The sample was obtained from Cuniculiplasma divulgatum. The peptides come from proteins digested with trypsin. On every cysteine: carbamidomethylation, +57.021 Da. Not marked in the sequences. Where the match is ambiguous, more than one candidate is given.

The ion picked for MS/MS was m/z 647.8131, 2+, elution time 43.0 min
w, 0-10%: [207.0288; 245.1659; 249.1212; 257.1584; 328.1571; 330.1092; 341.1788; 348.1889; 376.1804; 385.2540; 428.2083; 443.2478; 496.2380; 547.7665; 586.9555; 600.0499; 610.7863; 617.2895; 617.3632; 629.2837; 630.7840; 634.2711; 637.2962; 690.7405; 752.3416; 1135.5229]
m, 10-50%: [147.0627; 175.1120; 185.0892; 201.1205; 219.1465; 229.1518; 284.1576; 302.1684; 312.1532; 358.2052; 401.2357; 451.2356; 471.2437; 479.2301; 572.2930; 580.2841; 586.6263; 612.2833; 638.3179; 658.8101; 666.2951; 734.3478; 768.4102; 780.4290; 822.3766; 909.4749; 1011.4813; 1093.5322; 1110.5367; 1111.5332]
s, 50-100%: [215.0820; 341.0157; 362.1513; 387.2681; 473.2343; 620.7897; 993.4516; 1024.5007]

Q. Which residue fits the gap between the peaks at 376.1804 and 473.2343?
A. Peak-to-peak difference 97.0539; matches proline (P), residue mass 97.0528.

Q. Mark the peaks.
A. 185.0892 b2-H2O, 284.1576 b3-H2O, 302.1684 b3, 376.1804 y3, 401.2357 b4, 473.2343 y4, 734.3478 y6, 822.3766 b7, 993.4516 y8

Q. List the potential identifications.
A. TTVVCNFPNDK
Assignment confidence: probable, 90%

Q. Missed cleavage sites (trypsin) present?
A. Zero missed sites.

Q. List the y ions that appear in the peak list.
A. y3, y4, y6 and y8.